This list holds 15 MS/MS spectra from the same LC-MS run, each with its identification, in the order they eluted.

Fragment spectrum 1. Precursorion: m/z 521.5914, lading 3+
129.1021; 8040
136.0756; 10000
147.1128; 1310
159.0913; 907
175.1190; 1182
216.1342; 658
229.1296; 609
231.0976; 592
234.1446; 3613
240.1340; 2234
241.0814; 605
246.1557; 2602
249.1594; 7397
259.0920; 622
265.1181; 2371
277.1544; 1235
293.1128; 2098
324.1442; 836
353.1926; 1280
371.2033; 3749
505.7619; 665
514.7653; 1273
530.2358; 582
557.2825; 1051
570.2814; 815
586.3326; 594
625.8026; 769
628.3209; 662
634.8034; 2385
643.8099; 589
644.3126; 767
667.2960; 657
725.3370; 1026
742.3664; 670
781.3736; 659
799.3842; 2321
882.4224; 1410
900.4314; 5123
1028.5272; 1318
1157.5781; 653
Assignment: LYEEKTGNAWHSK (confidence 0.99)
Modified residues: none
Observed mass: 1561.752 Da
Order taken from the database: none
Explained peaks: y1 (147.1128), y2 (234.1446), y3 (371.2033), y4 (557.2825), y5 (628.3209), y6 (742.3664), y7 (799.3842), y8 (900.4314), y9 (1028.5272), y9++ (514.7653), y10 (1157.5781), y11++ (643.8099), y12++ (725.3370), b2 (277.1544), y1-H2O (129.1021), y2-H2O (216.1342), y3-H2O (353.1926), y7-H2O (781.3736), y8-H2O (882.4224), y9-H2O++ (505.7619), y10-H2O++ (570.2814), y11-H2O++ (634.8034), a2 (249.1594), internal EE-CO (231.0976), internal EE-H2O (241.0814), internal EE (259.0920), internal YE-CO (265.1181), internal YE (293.1128), internal WH (324.1442), immonium Y (136.0756), immonium W (159.0913), y11++ isotope (644.3126)

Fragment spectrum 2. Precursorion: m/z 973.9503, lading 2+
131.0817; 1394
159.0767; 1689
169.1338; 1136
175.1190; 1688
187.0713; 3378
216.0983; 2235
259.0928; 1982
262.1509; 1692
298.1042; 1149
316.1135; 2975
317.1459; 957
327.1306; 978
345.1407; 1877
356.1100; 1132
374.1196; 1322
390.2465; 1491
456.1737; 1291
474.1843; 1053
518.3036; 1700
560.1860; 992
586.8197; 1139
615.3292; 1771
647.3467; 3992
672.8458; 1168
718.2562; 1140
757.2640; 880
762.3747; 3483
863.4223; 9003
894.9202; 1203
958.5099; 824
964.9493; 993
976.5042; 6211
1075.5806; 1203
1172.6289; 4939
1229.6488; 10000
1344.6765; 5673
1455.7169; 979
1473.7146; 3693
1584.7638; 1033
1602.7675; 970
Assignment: SAGEEEDGPVLTDEQKSR (confidence 0.99)
Modified residues: none
Observed mass: 1945.886 Da
Order taken from the database: S1-A2
Explained peaks: y1 (175.1190), y2 (262.1509), y3 (390.2465), y4 (518.3036), y5 (647.3467), y6 (762.3747), y7 (863.4223), y8 (976.5042), y9 (1075.5806), y10 (1172.6289), y10++ (586.8197), y11 (1229.6488), y11++ (615.3292), y12 (1344.6765), y12++ (672.8458), y13 (1473.7146), y14 (1602.7675), y16++ (894.9202), b2 (159.0767), b3 (216.0983), b4 (345.1407), b5 (474.1843), b7 (718.2562), y13-H2O (1455.7169), y14-H2O (1584.7638), b4-H2O (327.1306), b5-H2O (456.1737), b8-H2O (757.2640), a2 (131.0817), a4 (317.1459), precursor-H2O++ (964.9493), internal GE (187.0713), internal EE (259.0928), internal GEE-H2O (298.1042), internal GEE (316.1135), internal EED-H2O (356.1100), internal EED (374.1196)

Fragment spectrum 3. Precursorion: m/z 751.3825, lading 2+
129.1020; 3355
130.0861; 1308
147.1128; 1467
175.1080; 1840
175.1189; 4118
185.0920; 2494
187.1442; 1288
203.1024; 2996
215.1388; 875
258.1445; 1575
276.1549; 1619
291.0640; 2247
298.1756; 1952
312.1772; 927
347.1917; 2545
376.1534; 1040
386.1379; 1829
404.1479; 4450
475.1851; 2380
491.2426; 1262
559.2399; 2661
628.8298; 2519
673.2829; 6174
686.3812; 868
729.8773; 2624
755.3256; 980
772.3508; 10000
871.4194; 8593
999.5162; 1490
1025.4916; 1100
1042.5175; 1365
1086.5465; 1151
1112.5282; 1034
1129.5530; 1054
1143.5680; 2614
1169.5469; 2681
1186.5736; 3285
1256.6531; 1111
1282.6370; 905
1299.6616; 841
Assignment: TTLGSK(carb)VVNSC(cam)HR (confidence 0.95)
Modified residues: carbamylation on K6 and carbamidomethylation on C11
Observed mass: 1500.750 Da
Order taken from the database: S10-C11
Explained peaks: y1 (175.1189), y2 (312.1772), y4 (559.2399), y5 (673.2829), y6 (772.3508), y7 (871.4194), y8 (1042.5175), y9 (1129.5530), y10 (1186.5736), y11 (1299.6616), b2 (203.1024), y6-NH3 (755.3256), y8-NH3 (1025.4916), y9-NH3 (1112.5282), y10-NH3 (1169.5469), y11-NH3 (1282.6370), b2-H2O (185.0920), b3-H2O (298.1756), a2 (175.1080), internal TL-CO (187.1442), internal TL (215.1388), internal LGS (258.1445)

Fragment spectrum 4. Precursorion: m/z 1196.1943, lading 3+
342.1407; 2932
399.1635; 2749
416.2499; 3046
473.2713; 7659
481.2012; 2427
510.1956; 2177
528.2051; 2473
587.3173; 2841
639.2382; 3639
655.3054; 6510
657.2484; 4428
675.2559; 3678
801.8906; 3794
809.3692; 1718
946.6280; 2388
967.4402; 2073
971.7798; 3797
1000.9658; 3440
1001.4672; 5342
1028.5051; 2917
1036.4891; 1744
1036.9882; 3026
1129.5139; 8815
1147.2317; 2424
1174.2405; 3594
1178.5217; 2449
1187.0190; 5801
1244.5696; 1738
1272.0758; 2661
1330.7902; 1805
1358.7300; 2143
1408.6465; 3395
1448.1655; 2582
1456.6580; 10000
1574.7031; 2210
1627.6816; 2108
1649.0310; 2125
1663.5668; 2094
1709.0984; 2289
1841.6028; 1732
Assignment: SGGGTGEEPGSQGLN(deam)GEAGPEDSTRETPSQENGPTAK (confidence 0.90)
Modified residues: deamidation on N15
Observed mass: 3585.561 Da
Order taken from the database: S1-E8, P9-Q12, G13-L14, G16-E17, G19-D22, S23-T27, P28-E31, P34-K37
Explained peaks: y4 (416.2499), y5 (473.2713), y6 (587.3173), y10 (1028.5051), y15++ (801.8906), y19++ (1000.9658), y20++ (1036.4891), y22++ (1129.5139), y23++ (1187.0190), y25++ (1272.0758), y29++ (1456.6580), b8 (675.2559), y23-NH3++ (1178.5217), y29-NH3++ (1448.1655), b5-H2O (342.1407), b6-H2O (399.1635), b7-H2O (528.2051), b8-H2O (657.2484), y19++ isotope (1001.4672), y20++ isotope (1036.9882)

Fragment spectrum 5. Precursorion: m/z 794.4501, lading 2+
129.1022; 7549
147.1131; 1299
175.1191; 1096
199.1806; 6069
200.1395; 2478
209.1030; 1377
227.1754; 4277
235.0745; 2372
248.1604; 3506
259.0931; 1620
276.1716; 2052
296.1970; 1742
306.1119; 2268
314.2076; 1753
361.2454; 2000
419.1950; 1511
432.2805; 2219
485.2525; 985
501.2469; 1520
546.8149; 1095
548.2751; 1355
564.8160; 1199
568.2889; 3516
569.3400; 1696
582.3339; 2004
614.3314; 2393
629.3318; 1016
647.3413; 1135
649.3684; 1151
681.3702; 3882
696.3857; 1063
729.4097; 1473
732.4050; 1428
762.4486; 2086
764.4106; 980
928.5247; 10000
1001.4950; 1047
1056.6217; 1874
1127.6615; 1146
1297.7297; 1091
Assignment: LLSM(ox)AKPVYHAITK (confidence 0.99)
Modified residues: oxidation on M4
Observed mass: 1586.886 Da
Order taken from the database: P7-V8
Explained peaks: y1 (147.1131), y2 (248.1604), y3 (361.2454), y4 (432.2805), y5 (569.3400), y6 (732.4050), y8 (928.5247), y9 (1056.6217), y10 (1127.6615), y12++ (681.3702), b2 (227.1754), b3 (314.2076), b11++ (614.3314), y1-H2O (129.1022), y11-NH3++ (629.3318), y12-CH4SO (1297.7297), y12-CH4SO++ (649.3684), b3-H2O (296.1970), a2 (199.1806), precursor-CH4SO++ (762.4486), internal AK (200.1395), internal HA (209.1030), internal SM(ox) (235.0745), internal SM(ox)A (306.1119), internal LSM(ox)A (419.1950), internal YHAI (485.2525), internal PVYHA (568.2889)

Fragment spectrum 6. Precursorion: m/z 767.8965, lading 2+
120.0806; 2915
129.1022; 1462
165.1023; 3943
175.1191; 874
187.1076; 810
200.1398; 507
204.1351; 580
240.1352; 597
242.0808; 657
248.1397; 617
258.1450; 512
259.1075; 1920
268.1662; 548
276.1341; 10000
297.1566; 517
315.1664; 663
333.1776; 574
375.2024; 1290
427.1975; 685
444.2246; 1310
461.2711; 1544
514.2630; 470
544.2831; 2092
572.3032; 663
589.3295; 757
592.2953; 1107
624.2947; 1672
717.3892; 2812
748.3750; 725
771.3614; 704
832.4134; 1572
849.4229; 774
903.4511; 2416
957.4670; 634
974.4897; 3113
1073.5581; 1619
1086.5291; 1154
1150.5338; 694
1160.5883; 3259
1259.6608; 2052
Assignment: FQVSVAADGAQKEGK (confidence 0.99)
Modified residues: none
Observed mass: 1533.778 Da
Order taken from the database: F1-Q2, G9-A10, G14-K15
Explained peaks: y2 (204.1351), y3 (333.1776), y4 (461.2711), y5 (589.3295), y7 (717.3892), y8 (832.4134), y9 (903.4511), y10 (974.4897), y11 (1073.5581), y12 (1160.5883), y13 (1259.6608), b2 (276.1341), b3 (375.2024), y1-H2O (129.1022), y2-NH3 (187.1076), y3-H2O (315.1664), y5-NH3 (572.3032), y10-NH3 (957.4670), b2-NH3 (259.1075), b4-H2O (444.2246), a2 (248.1397), internal KE-H2O (240.1352), internal KE (258.1450), immonium F (120.0806)

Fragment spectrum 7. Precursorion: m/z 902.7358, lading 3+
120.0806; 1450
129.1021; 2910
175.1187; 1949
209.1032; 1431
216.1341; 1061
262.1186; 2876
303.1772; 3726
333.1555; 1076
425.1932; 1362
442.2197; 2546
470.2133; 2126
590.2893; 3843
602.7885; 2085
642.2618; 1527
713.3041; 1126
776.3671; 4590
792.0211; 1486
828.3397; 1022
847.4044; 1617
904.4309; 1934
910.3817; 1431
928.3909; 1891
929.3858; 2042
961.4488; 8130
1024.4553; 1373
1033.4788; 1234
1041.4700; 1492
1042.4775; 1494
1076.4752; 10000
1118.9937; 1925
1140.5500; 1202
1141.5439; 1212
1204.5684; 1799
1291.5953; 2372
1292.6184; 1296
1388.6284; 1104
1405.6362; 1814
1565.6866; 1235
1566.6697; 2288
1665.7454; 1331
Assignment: FNAHGDANTIVC(cam)N(deam)SKDGGAWGTEQR (confidence 0.90) / FNAHGDAN(deam)TIVC(cam)NSKDGGAWGTEQR (confidence 0.05)
Modified residues: carbamidomethylation on C12 and deamidation on N13
Observed mass: 2705.186 Da
Order taken from the database: F1-N2, G5-D6, N8-T9, C12-N13, G21-E23
Explained peaks, assuming the first: y1 (175.1187), y2 (303.1772), y5 (590.2893), y6 (776.3671), y7 (847.4044), y8 (904.4309), y9 (961.4488), y10 (1076.4752), y11 (1204.5684), y11++ (602.7885), y12 (1291.5953), y14 (1566.6697), y21++ (1118.9937), y22+++ (792.0211), b2 (262.1186), b3 (333.1555), b4 (470.2133), b6 (642.2618), b7 (713.3041), b9 (928.3909), b10 (1041.4700), b11 (1140.5500), y13-H2O (1388.6284), b9-H2O (910.3817), b10-NH3 (1024.4553), a4 (442.2197), internal AH (209.1032), internal SK (216.1341), immonium F (120.0806), b10 isotope (1042.4775), b11 isotope (1141.5439)

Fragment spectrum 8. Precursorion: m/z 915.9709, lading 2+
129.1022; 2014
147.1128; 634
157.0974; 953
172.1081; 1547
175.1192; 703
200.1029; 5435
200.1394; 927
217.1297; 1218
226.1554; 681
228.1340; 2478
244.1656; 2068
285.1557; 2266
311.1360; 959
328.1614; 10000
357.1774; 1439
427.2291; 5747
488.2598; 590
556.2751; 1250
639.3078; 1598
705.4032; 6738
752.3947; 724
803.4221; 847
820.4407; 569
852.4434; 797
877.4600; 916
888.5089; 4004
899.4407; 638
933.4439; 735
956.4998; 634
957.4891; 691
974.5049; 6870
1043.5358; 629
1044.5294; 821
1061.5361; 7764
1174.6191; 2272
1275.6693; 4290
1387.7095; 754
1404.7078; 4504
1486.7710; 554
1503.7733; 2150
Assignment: (carb)-GVQVETISPGDGRTFPK (confidence 0.99)
Modified residues: carbamylation on the N-terminus
Observed mass: 1829.927 Da
Order taken from the database: G1-V2, G10-D11, G12-F15
Explained peaks: y1 (147.1128), y2 (244.1656), y6 (705.4032), y8 (877.4600), y9 (974.5049), y10 (1061.5361), y11 (1174.6191), y12 (1275.6693), y13 (1404.7078), y14 (1503.7733), y14++ (752.3947), b2 (200.1029), b3 (328.1614), b4 (427.2291), b5 (556.2751), y1-H2O (129.1022), y2-H2O (226.1554), y9-H2O (956.4998), y10-H2O (1043.5358), b3-NH3 (311.1360), b6-H2O (639.3078), a2 (172.1081), internal VQ-CO (200.1394), internal VQ (228.1340), internal QVE (357.1774)

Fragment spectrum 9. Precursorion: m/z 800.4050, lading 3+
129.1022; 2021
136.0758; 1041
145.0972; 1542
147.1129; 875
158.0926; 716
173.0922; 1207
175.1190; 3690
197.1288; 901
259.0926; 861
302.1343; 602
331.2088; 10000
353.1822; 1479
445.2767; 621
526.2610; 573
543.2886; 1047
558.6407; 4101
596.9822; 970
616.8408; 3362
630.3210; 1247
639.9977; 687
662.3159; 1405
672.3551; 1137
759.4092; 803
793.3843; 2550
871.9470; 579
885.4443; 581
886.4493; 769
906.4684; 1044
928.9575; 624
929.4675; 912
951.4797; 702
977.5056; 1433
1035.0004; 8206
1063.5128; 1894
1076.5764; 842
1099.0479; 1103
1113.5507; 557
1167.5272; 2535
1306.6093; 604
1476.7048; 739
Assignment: (pyro)-QLQEEDRGIDRVAIYSPDGVR (confidence 0.99)
Modified residues: cyclisation to pyroglutamate on the N-terminus
Observed mass: 2398.193 Da
Order taken from the database: Q1-Q3, E4-R7, G8-D10, P17-D18
Explained peaks: y1 (175.1190), y3 (331.2088), y5 (543.2886), y6 (630.3210), y7 (793.3843), y8 (906.4684), y9 (977.5056), y10 (1076.5764), y11++ (616.8408), y14++ (759.4092), b3 (353.1822), b10 (1167.5272), b11++ (662.3159), b15++ (885.4443), b16++ (928.9575), b18++ (1035.0004), b19++ (1063.5128), y1-NH3 (158.0926), y5-NH3 (526.2610), b11-NH3 (1306.6093), b13-NH3 (1476.7048), a2 (197.1288), internal EE (259.0926), immonium Y (136.0758), b16++ isotope (929.4675)

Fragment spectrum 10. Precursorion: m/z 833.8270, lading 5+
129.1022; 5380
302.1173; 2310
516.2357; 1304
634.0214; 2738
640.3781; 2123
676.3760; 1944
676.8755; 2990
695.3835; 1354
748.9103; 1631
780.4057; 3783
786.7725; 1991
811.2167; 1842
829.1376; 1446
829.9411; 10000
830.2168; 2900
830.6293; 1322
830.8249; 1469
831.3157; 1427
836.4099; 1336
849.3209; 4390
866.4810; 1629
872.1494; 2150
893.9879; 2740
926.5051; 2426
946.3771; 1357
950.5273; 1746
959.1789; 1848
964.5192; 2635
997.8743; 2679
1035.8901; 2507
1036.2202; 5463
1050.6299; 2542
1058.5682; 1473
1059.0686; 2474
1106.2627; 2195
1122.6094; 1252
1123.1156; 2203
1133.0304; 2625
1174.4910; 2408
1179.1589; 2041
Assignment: GGSDDSSKDPIDVNYEKLKTDIKVVDRDSEEAEIIRK as its M+1 isotope (confidence 0.90)
Modified residues: none
Observed mass: 4164.099 Da (M+1 peak)
Order taken from the database: G1-D9, T20-D21, V25-K37
Explained peaks: y13++ (780.4057), y14++ (829.9411), y15++ (893.9879), y16++ (950.5273), y16+++ (634.0214), y18++ (1058.5682), y19++ (1122.6094), y20++ (1179.1589), y21+++ (829.1376), y22+++ (872.1494), y23+++ (926.5051), y24+++ (964.5192), y26+++ (1035.8901), b9 (849.3209), b10 (946.3771), b12 (1174.4910), b21++ (1133.0304), y1-H2O (129.1022), b9-H2O (831.3157), precursor-NH3^5 (830.2168), y26+++ isotope (1036.2202), y18++ isotope (1059.0686), y19++ isotope (1123.1156)

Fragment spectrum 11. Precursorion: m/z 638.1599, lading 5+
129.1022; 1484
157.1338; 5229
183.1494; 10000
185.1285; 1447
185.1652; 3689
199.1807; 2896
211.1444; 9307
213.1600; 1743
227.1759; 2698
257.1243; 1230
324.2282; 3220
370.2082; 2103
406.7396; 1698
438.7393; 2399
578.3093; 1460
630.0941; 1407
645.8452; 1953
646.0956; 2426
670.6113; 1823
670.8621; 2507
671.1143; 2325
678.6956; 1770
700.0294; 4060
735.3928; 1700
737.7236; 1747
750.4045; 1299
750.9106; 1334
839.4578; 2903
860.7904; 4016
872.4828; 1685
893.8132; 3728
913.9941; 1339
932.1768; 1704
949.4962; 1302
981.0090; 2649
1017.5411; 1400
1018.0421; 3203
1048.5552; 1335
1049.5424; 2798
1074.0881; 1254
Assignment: ALPLIVGAQLIHADKLGEKVEDSTM(ox)PIRR (confidence 0.90)
Modified residues: oxidation on M25
Observed mass: 3185.763 Da
Order taken from the database: A1-L2, P3-I5, G7-L10, A13-D22, S23-R29
Explained peaks: y7++ (438.7393), y17++ (981.0090), y18++ (1049.5424), y18+++ (700.0294), y19+++ (737.7236), y23+++ (860.7904), y24+++ (893.8132), b2 (185.1285), y7-CH4SO++ (406.7396), y18-CH4SO++ (1017.5411), a2 (157.1338), internal GAQ (257.1243), internal LPL (324.2282), internal GAQL (370.2082), y18-CH4SO++ isotope (1018.0421)

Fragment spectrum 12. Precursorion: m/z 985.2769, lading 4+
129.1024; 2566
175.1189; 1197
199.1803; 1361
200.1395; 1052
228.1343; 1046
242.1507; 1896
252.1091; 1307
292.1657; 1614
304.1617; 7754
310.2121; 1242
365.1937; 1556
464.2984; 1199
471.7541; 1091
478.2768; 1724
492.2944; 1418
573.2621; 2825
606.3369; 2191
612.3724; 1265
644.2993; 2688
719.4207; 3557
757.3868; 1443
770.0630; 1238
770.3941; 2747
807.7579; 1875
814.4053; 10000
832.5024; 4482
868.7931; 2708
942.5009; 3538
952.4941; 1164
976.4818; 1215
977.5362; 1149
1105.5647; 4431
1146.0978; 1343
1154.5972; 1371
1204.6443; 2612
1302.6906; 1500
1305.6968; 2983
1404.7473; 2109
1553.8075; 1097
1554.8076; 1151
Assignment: AGLLHNILPSQSTDLHHSVGTELLSLVYKGIAPGDER (confidence 0.90)
Modified residues: none
Observed mass: 3937.078 Da
Order taken from the database: A1-L3, L4-H5, P9-E22, S25-L26, P33-D35
Explained peaks: y1 (175.1189), y2 (304.1617), y5 (573.2621), y6 (644.2993), y7 (757.3868), y8 (814.4053), y9 (942.5009), y9++ (471.7541), y10 (1105.5647), y11 (1204.6443), y13 (1404.7473), y29++ (1553.8075), b3 (242.1507), b5 (492.2944), b6 (606.3369), b7 (719.4207), b8 (832.5024), b22++ (1154.5972), b22+++ (770.0630), b23+++ (807.7579), b18-H2O++ (952.4941), b25-NH3++ (1302.6906), a5 (464.2984), internal NI-CO (200.1395), internal NI (228.1343), internal HN (252.1091), internal YK (292.1657), internal LHN (365.1937), internal LLHN (478.2768), b22+++ isotope (770.3941)

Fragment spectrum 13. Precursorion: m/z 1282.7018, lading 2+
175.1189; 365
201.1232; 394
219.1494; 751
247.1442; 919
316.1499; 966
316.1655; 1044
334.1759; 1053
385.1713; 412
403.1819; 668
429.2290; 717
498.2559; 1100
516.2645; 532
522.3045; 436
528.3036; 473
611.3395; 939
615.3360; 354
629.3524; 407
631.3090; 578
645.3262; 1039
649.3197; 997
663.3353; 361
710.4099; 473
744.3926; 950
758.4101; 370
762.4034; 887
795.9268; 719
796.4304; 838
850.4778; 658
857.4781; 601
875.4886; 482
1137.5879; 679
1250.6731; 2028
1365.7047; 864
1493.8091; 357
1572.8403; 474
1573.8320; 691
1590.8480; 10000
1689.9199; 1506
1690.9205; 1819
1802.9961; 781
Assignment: FVSISDLLVPKDLGTESQIFISR (confidence 0.99)
Modified residues: none
Observed mass: 2563.389 Da
Order taken from the database: F1-V2, I4-D6, G14-E16, S17-I19, F20-S22
Explained peaks: y1 (175.1189), y4 (522.3045), y7 (850.4778), y10 (1137.5879), y11 (1250.6731), y12 (1365.7047), y13 (1493.8091), y14 (1590.8480), y14++ (795.9268), y15 (1689.9199), y16 (1802.9961), b2 (247.1442), b3 (334.1759), b6 (649.3197), b7 (762.4034), b8 (875.4886), y14-H2O (1572.8403), y14-NH3 (1573.8320), b3-H2O (316.1655), b6-H2O (631.3090), b7-H2O (744.3926), b8-H2O (857.4781), a2 (219.1494), internal SI (201.1232), internal ISD (316.1499), internal SISD (403.1819), y14++ isotope (796.4304), y15 isotope (1690.9205)

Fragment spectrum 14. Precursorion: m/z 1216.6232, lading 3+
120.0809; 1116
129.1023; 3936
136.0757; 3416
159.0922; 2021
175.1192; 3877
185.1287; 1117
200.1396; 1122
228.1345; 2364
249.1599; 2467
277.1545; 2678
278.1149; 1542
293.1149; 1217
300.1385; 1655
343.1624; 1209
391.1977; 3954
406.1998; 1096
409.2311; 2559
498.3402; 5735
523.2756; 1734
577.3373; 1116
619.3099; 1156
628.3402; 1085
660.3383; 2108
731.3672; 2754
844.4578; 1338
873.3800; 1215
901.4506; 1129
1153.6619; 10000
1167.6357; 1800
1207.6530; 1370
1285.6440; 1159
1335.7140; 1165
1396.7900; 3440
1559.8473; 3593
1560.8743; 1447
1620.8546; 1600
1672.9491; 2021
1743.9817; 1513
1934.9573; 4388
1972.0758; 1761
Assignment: LYNLDVFQYELYNPMALYGSVPVLLAHNPHR as its M+1 isotope (confidence 0.85) / something unlisted (confidence 0.15)
Modified residues: none
Observed mass: 3646.848 Da (M+1 peak)
Order taken from the database: L1-Y2, L4-D5, V6-N13, P14-M15, G19-V21, P22-L24, P29-H30
Explained peaks: y1 (175.1192), y3 (409.2311), y4 (523.2756), y5 (660.3383), y6 (731.3672), y7 (844.4578), y10 (1153.6619), y10++ (577.3373), y13 (1396.7900), y14 (1559.8473), y15 (1672.9491), y16 (1743.9817), y18 (1972.0758), b2 (277.1545), b3 (391.1977), b5 (619.3099), a2 (249.1599), internal AL (185.1287), internal NL-CO (200.1396), internal NL (228.1345), internal YN (278.1149), internal YE (293.1149), internal PMA (300.1385), internal NLD (343.1624), internal YEL (406.1998), immonium F (120.0809), immonium Y (136.0757)

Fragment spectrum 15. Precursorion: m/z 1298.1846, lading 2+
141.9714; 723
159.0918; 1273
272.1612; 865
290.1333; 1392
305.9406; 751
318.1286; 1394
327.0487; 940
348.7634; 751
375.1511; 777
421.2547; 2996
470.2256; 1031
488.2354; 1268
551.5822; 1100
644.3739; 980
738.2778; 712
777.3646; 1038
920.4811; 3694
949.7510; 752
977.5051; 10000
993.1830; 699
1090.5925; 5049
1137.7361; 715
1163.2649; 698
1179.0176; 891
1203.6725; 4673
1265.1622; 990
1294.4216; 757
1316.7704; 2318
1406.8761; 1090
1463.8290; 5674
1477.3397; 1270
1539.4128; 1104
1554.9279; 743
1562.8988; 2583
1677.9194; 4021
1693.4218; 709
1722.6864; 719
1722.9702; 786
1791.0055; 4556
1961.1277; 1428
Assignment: WMSETGIIDVFLLLGPSISDVFR (confidence 0.99)
Modified residues: none
Observed mass: 2594.355 Da
Order taken from the database: W1-M2, S3-T5, G6-I7, P16-D20, V21-R23
Explained peaks: y3 (421.2547), y8 (920.4811), y9 (977.5051), y10 (1090.5925), y11 (1203.6725), y12 (1316.7704), y13 (1463.8290), y14 (1562.8988), y15 (1677.9194), y16 (1791.0055), y18 (1961.1277), b2 (318.1286), a2 (290.1333), internal TGI (272.1612), internal SETG (375.1511), immonium W (159.0918)

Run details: The origin of the sample is Homo sapiens. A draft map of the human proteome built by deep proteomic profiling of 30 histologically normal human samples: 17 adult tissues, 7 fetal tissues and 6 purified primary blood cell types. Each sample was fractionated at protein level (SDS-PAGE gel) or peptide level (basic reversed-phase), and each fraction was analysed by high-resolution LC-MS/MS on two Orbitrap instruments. Sample conditions: clinical group: histologically normal; time: fetal; material: ovary; extract: basic reversed-phase peptide fractionation; method: basic reversed-phase fractionation, LTQ Orbitrap Elite; fraction: 03. Proteolytic enzyme: trypsin. For these spectra the fragmentation method was HCD.